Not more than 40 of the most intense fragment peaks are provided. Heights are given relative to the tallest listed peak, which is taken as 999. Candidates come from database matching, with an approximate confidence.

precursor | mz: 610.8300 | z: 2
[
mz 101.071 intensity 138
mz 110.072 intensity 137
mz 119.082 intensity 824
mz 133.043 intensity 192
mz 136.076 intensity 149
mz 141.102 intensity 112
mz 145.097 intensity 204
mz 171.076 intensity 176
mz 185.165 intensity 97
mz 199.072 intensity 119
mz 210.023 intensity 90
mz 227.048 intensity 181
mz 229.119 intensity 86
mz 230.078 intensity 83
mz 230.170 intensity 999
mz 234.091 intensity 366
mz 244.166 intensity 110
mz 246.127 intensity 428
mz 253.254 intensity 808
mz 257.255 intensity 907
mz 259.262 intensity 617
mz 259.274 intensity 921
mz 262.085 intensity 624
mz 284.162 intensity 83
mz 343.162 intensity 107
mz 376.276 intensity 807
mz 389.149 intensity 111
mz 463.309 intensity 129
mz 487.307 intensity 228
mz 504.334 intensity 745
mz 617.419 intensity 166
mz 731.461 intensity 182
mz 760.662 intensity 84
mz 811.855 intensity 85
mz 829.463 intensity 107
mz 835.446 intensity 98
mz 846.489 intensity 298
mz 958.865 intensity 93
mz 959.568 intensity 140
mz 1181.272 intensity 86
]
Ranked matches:
* TC(+57.02)IDNLQK(+229.16): confident
Modified residues: carbamidomethylation on C2 and a TMT 6/10/11-plex tag on K8; Elemental formula: C48[13C]4H90N13[15N]O17S; Calculated monoisotopic mass: 1219.6434 Da; Mass error: +1.7 ppm; Protein match: Ras GTPase-activating-like protein IQGAP1 (MGAL_10B071058, A0A8B6EJ05); Organism: Mytilus galloprovincialis; Stretches of unproven order: T1-C2
Peaks accounted for: 376.28 is y1, 504.33 is y2, 617.42 is y3, 731.46 is y4, 846.49 is y5, 959.57 is y6, 262.09 is b2, 487.31 is y2-NH3, 829.46 is y5-NH3, 234.09 is a2, 343.16 is IDN internal, 389.15 is C(+57.02)ID internal, 101.07 is Q immonium, 133.04 is C(cam) immonium, 230.17 is tag ion

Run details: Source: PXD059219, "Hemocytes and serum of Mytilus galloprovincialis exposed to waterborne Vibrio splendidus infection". The biological source of the sample is Mytilus galloprovincialis. The sample: run type: fraction series; material: hemocytes; tmt mix: 5 control and 5 Vibrio splendidus infected pools; fraction: high pH fraction 3. Protease used: trypsin. Instrument for these spectra: LTQ Orbitrap Elite.